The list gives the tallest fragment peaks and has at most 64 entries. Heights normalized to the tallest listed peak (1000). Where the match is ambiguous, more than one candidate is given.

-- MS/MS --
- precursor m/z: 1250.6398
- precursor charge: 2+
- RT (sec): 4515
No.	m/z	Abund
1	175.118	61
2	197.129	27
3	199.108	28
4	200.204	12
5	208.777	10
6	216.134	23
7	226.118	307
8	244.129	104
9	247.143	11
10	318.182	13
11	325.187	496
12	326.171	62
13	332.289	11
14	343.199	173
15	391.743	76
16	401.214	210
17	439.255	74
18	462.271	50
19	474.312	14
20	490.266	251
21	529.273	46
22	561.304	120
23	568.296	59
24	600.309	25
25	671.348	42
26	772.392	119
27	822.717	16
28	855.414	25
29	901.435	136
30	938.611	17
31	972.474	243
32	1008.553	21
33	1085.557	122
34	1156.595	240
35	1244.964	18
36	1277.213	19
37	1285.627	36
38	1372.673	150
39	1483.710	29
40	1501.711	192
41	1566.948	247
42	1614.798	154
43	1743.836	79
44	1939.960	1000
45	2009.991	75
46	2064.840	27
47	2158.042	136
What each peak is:
175.118 → y1 +R
401.214 → y3 +PE
529.273 → y4 +Q
600.309 → y5 +A
671.348 → y6 +A
772.392 → y7 +T
901.435 → y8 +E
972.474 → y9 +A
1085.557 → y10 +L
1156.595 → y11 +A
1285.627 → y12 +E
1372.673 → y13 +S
1501.711 → y14 +E
1614.798 → y15 +L
1743.836 → y16 +E
1939.960 → y18 +PV
244.129 → b2 +[Carbamidomethyl]-VS
343.199 → b3 +V
490.266 → b4 +F
561.304 → b5 +A
1483.710 → y14-H2O
226.118 → b2-H2O
325.187 → b3-H2O
216.134 → a2
462.271 → a4
197.129 → int(PV)
247.143 → int(VF)
318.182 → int(VFA)
326.171 → int(PVE)
439.255 → int(PVEL)
568.296 → int(PVELE)
Putative peptide: [Carbamidomethyl]-VSVFAPVELESEALAETAAQPER
Reliability: uncertain
Measured neutral mass: 2499.265 Da

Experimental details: The sample is from Schistosoma mansoni. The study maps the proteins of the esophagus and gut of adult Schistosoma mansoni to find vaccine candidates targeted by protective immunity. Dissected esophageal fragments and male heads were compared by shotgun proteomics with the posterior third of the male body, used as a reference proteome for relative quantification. Sample details: material: esophageal fragment; time: adult, 45 days after mouse infection. Proteolysis was carried out with trypsin.